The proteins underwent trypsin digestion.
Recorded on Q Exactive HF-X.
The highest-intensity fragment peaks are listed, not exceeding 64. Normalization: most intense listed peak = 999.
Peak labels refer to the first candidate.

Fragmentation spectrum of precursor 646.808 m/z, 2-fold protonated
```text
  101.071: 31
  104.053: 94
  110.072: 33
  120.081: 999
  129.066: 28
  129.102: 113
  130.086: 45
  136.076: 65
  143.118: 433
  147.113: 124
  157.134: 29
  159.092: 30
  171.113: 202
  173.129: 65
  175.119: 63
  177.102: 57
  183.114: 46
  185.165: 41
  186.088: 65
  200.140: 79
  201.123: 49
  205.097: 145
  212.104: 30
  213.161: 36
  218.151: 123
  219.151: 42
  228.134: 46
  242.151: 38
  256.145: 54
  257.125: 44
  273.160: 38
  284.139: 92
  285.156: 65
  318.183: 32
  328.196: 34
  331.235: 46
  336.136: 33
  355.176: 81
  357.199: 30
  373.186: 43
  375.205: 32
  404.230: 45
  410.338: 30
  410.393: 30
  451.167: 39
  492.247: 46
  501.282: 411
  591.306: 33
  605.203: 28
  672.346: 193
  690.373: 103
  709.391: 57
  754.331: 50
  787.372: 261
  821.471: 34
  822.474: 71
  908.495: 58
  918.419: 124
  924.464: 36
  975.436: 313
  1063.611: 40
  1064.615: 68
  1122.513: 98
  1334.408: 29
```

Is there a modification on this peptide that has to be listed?
None to report.

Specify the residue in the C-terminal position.
Lysine (K)

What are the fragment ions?
147.113	y1
218.151	y2
404.230	y3
501.282	y4
672.346	y6
787.372	y7
918.419	y8
975.436	y9
1122.513	y10
171.113	b2
318.183	b3
375.205	b4
129.102	y1-H2O
130.086	y1-NH3
200.140	y2-H2O
201.123	y2-NH3
143.118	a2
177.102	FG-CO internal
205.097	FG internal
212.104	NP internal
256.145	PW-CO internal
284.139	PW internal
336.136	FGM internal
355.176	PWA internal
451.167	FGMD internal
104.053	M immonium
120.081	F immonium
159.092	W immonium

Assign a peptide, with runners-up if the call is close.
GIFGMDGNPWAK (confidence 99%)

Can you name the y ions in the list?
y1, y2, y3, y4, y6, y7, y8, y9 and y10.

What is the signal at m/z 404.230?
That peak, m/z 404.230, is y3: the last 3 residues (WAK), charge 1+.